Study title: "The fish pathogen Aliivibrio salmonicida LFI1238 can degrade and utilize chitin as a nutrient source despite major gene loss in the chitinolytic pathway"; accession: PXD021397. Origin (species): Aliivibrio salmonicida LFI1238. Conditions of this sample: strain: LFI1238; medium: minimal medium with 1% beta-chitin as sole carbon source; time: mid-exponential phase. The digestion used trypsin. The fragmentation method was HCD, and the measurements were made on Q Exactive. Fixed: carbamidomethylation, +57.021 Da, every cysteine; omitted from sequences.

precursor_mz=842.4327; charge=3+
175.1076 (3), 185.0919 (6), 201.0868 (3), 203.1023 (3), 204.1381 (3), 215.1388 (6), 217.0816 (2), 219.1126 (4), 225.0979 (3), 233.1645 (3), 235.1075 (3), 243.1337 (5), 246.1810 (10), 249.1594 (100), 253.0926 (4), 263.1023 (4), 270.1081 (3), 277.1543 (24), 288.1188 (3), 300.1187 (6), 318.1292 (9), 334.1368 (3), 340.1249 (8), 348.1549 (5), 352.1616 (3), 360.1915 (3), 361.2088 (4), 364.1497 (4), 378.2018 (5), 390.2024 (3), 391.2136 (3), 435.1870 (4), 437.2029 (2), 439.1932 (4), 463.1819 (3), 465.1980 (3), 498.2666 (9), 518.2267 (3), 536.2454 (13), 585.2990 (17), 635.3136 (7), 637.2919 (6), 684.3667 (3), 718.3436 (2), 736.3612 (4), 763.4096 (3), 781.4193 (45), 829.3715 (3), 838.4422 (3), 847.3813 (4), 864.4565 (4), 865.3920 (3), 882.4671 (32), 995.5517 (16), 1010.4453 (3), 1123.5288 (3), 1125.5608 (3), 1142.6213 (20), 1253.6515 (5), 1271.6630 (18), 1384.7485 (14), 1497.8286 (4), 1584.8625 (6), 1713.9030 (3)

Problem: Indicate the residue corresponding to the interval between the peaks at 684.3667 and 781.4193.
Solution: The gap amounts to 97.0526; the matching residue is proline (P) at residue mass 97.0528.

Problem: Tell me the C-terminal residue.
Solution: It is lysine (K).

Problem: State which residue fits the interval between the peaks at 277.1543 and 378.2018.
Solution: Gap 101.0475: threonine (T), residue mass 101.0477.

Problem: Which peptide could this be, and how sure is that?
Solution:
* YITTDFAESLLEFITPVSHDVK (confident, 99%)

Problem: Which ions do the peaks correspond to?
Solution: int(TT-CO) 175.1076, int(TT-H2O) 185.0919, int(AE) 201.0868, int(TT) 203.1023, int(IT) 215.1388, int(TD) 217.0816, int(FA) 219.1126, int(SH) 225.0979, int(DF-CO) 235.1075, int(LE) 243.1337, y(2) 246.1810, a(2) 249.1594, int(HD) 253.0926, int(DF) 263.1023, int(AES-H2O) 270.1081, b(2) 277.1543, int(AES) 288.1188, int(TTD-H2O) 300.1187, int(TTD) 318.1292, int(DFA) 334.1368, int(SHD) 340.1249, int(FAE) 348.1549, int(HDV) 352.1616, b(3)-H2O 360.1915, y(3) 361.2088, int(TDF) 364.1497, b(3) 378.2018, int(LEF) 390.2024, y(7) 2+ 391.2136, int(TDFA) 435.1870, int(VSHD) 439.1932, int(DFAE) 463.1819, int(TTDF) 465.1980, y(4) 498.2666, int(PVSHD) 536.2454, y(5) 585.2990, int(PVSHDV) 635.3136, y(6) 684.3667, y(7)-H2O 763.4096, y(7) 781.4193, y(8)-H2O 864.4565, y(8) 882.4671, y(9) 995.5517, b(9)-H2O 1010.4453, b(10)-H2O 1123.5288, y(10) 1142.6213, y(11)-H2O 1253.6515, y(11) 1271.6630, y(12) 1384.7485, y(13) 1497.8286, y(14) 1584.8625, y(15) 1713.9030

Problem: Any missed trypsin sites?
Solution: Missed sites: 0.

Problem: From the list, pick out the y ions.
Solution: y2, y3, y4, y5, y6, y7, y8, y9, y10, y11, y12, y13, y14 and y15.

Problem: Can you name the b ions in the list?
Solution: b2 and b3.

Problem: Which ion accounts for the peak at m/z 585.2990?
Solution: At m/z 585.2990: y(5), corresponding to the last 5 residues (SHDVK), charge 1+.